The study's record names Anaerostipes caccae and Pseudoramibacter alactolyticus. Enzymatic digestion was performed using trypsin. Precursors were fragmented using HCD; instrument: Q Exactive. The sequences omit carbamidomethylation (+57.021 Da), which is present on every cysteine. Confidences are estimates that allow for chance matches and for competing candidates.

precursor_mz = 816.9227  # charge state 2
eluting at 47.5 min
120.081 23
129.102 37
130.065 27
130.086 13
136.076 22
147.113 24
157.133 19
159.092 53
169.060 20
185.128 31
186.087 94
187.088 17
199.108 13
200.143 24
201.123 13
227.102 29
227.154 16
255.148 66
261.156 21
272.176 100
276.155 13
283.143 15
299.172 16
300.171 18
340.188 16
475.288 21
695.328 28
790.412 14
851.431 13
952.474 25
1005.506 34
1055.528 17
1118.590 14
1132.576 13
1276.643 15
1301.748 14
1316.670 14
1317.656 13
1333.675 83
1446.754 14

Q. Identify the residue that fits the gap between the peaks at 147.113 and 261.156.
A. Gap: 114.043 | Match: asparagine (N) | Residue mass: 114.043

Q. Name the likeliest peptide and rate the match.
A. WLGGTLTNWETINK (0.99)

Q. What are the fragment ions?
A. a2 272.176; y12 1333.675; imm. W 159.092; y1-H2O 129.102; y8 1005.506; y1 147.113; y2 261.156; y4 475.288; b2 300.171; y11 1276.643; y13 1446.754; y9 1118.590; y6 790.412; y1-NH3 130.086

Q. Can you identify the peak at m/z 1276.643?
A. Assignment for m/z 1276.643: y11, i.e. the last 11 residues (GTLTNWETINK), charge 1+.